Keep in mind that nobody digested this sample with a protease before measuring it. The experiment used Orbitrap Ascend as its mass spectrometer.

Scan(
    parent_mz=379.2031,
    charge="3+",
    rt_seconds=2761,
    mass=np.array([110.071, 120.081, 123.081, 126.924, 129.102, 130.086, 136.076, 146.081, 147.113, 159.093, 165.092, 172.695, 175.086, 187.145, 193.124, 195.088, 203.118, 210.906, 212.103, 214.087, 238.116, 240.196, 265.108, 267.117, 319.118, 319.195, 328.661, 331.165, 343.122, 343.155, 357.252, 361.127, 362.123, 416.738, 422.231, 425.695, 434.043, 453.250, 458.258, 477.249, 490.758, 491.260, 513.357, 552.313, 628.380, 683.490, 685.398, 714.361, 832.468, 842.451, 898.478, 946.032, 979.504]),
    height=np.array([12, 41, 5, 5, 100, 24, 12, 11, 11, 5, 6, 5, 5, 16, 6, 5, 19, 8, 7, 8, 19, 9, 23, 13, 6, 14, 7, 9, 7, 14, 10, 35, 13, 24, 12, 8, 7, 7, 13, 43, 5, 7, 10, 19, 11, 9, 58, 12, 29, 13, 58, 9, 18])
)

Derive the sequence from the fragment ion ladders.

Neutral mass 1134.587 Da (precursor m/z 379.2031, 3+).

For the y series, read from the C-terminus and start from water plus a proton (19.018):
y1 147.113: +128.095 = K
y3 357.252: +210.139 = a gap, perhaps L/I + P
y4 513.357: +156.105 = R
y5 628.380: +115.023 = D
y6 685.398: +57.018 = G
y7 832.468: +147.070 = F
y8 979.504: +147.036 = M(+15.99)
Remainder from the last y ion to MH+: 156.09 = a gap, perhaps R, or G + V

Partial sequence: [156.09]M(ox)FGDR[210.139]K.

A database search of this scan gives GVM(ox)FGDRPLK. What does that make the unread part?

GV accounts for the 156.09 gap (calc. 156.090).
PL accounts for the 210.139 gap (calc. 210.137).
The peptide's calculated mass is 1134.586 Da.

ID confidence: 99%
Matched peaks: y1 at 147.11; y3 at 357.25; y4 at 513.36; y5 at 628.38; y6 at 685.40; y7 at 832.47; y7^2+ at 416.74; y8 at 979.50; y1-NH3 at 130.09; a2 at 129.10; imm F at 120.08